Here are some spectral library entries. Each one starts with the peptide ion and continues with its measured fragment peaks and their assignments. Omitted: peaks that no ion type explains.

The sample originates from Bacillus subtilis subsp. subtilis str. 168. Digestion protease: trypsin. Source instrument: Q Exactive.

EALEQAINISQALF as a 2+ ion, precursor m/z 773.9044
<pre>
[101.072,510] <Imm-Q>
[120.081,1000] <Imm-F>
[166.086,307] <y1>
[173.092,145] <a2>
[201.088,402] <b2>
[279.169,439] <y2>
[296.159,282] <b3-H2O>
[314.174,142] <b3>
[425.210,135] <b4-H2O>
[478.271,471] <y4>
[624.300,265] <b6-H2O>
[642.314,290] <b6>
[755.392,264] <b7>
[869.441,362] <b8>
[982.525,183] <b9>
</pre>
Confidence in the match: 90%

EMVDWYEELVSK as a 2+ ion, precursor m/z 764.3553
<pre>
[104.054,117] <Imm-M>
[129.102,190] <y1-H2O>
[136.076,171] <Imm-Y>
[159.092,664] <Imm-W>
[233.096,1000] <a2>
[234.146,495] <y2>
[243.080,200] <b2-H2O>
[259.093,127] <internal EE>
[261.089,669] <b2>
[293.113,135] <internal YE>
[333.213,283] <y3>
[342.147,109] <b3-H2O>
[422.156,137] <internal YEE>
[704.391,118] <y6>
[867.448,270] <y7>
[1053.525,179] <y8>
[1168.548,301] <y9>
</pre>
Confidence in the match: 99%

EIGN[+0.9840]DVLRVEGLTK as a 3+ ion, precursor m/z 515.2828
<pre>
[102.056,123] <a1>
[129.102,477] <y1-H2O>
[130.087,324] <y1-NH3>
[143.118,96] <internal IG-CO>
[147.113,481] <y1>
[171.113,40] <internal IG>
[173.056,97] <internal GN[+0.9840]>
[201.124,54] <y4-NH3++>
[203.068,26] <internal N[+0.9840]D-CO>
[215.139,862] <a2>
[225.124,289] <b2-H2O>
[230.151,135] <y2-H2O>
[231.062,54] <internal N[+0.9840]D>
[243.136,57] <b2>
[248.161,447] <y2>
[288.083,166] <internal GN[+0.9840]D>
[401.743,37] <y7++>
[418.267,163] <y4>
[547.313,43] <y5>
[614.339,31] <y11-NH3++>
[642.351,49] <y12-H2O++>
[646.378,34] <y6>
[802.481,27] <y7>
[915.564,171] <y8>
[997.538,24] <b9>
[1014.632,292] <y9>
[1129.657,309] <y10>
[1244.689,139] <y11>
[1301.709,1000] <y12>
</pre>
Confidence in the match: 98%